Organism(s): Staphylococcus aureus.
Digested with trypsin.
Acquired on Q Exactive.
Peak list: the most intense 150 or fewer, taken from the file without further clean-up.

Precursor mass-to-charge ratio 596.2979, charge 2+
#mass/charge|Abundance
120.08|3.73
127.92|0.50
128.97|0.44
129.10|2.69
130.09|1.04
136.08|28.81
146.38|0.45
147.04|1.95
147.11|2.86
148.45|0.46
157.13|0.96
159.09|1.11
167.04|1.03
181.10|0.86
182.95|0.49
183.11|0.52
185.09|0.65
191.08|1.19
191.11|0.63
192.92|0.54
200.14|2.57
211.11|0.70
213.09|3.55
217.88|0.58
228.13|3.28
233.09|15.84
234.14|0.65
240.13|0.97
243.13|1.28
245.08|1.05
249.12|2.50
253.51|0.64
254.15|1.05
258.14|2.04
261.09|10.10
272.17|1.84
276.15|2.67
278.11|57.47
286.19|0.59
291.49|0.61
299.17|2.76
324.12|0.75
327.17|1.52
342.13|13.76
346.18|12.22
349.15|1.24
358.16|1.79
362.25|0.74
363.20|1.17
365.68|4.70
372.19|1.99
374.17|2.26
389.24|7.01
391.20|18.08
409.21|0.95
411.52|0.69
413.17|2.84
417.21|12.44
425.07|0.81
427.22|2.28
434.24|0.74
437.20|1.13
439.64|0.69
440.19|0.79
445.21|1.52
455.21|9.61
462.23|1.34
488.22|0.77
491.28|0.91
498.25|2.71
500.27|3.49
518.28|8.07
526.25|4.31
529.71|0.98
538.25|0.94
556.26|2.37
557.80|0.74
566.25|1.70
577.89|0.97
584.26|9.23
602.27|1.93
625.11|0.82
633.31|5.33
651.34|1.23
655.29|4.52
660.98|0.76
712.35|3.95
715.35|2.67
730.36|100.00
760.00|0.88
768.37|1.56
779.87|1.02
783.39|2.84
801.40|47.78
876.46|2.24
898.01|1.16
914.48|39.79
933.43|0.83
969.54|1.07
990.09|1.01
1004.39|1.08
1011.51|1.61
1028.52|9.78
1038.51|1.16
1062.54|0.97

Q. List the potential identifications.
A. YNLAPDELEK - 0.99

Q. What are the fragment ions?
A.
129.10: y1-18
130.09: y1-17
136.08: imm. Y
147.11: y1
185.09: PD-28 internal
200.14: NL-28 internal
213.09: PD internal
228.13: NL internal
243.13: EL internal
245.08: DE internal
258.14: y2-18
261.09: b2-17
276.15: y2
278.11: b2
299.17: NLA internal
324.12: PDE-18 internal
342.13: PDE internal
358.16: DEL internal
363.20: a3
365.68: y6^2+
374.17: b3-17
389.24: y3
391.20: b3
413.17: APDE internal
434.24: a4
445.21: b4-17
455.21: PDEL internal
462.23: b4
500.27: y4-18
518.28: y4
584.26: PDELE internal
633.31: y5
712.35: y6-18
730.36: y6
783.39: y7-18
801.40: y7
914.48: y8
1011.51: y9-17
1028.52: y9

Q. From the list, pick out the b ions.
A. b2, b3 and b4.

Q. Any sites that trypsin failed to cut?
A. No missed sites.

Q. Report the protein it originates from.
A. UPF0355 protein SAV0387 (SAV0387, Q99WJ2), residues 78 to 87.

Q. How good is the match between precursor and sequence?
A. Calculated m/z: 596.2982; error: -0.6 ppm.